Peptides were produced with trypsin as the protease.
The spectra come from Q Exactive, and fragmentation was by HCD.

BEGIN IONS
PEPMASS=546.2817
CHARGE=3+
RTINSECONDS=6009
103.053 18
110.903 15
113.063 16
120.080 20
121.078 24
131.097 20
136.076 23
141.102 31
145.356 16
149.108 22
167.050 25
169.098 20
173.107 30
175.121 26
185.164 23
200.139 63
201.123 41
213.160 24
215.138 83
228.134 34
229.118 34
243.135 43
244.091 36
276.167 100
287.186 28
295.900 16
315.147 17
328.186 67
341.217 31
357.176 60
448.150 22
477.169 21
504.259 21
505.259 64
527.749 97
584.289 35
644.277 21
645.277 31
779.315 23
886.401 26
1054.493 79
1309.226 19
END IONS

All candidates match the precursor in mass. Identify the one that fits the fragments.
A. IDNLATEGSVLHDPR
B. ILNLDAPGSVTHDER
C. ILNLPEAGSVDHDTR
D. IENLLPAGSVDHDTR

IENLLPAGSVDHDTR, labeled D.

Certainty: almost certain
Annotation: y1 175.121, a2 215.138, b2 243.135, y2 276.167, int. NLL 341.217, b3 357.176, y10^2 527.749, y11^2 584.289, y8 886.401, y10 1054.493